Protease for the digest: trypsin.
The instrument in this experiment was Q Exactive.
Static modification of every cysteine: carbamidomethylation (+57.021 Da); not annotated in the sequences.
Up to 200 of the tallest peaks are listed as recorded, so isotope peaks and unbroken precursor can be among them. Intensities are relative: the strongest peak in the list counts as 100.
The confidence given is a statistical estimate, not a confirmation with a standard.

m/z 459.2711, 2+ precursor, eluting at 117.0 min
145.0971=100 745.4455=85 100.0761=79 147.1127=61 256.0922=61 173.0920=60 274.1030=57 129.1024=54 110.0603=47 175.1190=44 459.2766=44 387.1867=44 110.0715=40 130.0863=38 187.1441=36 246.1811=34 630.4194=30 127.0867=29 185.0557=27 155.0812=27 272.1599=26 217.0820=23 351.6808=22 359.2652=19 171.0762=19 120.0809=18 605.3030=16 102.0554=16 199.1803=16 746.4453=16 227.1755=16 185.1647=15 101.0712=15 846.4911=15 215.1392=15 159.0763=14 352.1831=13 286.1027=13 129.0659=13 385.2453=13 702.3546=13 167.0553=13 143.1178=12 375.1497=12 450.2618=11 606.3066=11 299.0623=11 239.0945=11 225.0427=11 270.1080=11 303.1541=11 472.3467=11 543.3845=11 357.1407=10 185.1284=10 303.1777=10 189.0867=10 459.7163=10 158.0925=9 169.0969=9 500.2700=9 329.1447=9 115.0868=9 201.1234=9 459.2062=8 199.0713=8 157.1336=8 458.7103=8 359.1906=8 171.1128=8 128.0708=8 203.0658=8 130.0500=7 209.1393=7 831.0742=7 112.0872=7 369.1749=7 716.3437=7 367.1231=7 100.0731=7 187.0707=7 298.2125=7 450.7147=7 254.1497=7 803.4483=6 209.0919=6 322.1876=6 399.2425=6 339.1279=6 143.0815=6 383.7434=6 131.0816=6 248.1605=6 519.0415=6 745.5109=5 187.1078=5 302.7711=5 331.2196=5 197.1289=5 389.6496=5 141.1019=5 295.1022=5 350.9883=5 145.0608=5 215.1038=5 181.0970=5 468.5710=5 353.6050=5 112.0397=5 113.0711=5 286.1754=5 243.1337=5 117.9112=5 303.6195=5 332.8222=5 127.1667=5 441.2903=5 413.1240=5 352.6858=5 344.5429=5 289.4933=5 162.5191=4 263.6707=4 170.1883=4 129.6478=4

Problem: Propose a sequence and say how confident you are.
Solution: {"ATDSALLVK": "90%"}

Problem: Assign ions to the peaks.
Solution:
m/z 145.10: a2
m/z 745.45: y7
m/z 147.11: y1
m/z 256.09: int DSA-H2O
m/z 173.09: b2
m/z 274.10: int DSA
m/z 129.10: y1-H2O
m/z 387.19: int DSAL
m/z 130.09: y1-NH3
m/z 246.18: y2
m/z 630.42: y6
m/z 155.08: b2-H2O
m/z 272.16: int SAL
m/z 359.27: y3
m/z 746.45: y7 13C
m/z 846.49: y8
m/z 385.25: int SALL
m/z 375.15: b4
m/z 450.26: prec-H2O²⁺
m/z 270.11: b3-H2O
m/z 472.35: y4
m/z 543.38: y5
m/z 357.14: b4-H2O
m/z 298.21: int ALL
m/z 254.15: int SAL-H2O

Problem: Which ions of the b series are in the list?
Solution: b2 and b4.

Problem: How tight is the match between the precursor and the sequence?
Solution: The m/z should be 459.2687 in theory, so the error is +5.1 ppm.

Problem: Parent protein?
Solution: CAP protein (Bm1_01905, A8NGC6), residues 910 to 918 (shared; other genes: 1).

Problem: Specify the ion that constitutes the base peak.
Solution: The peak at m/z 145.0971 is assigned to a2, which represents the first 2 residues (AT), charge 1+, minus CO.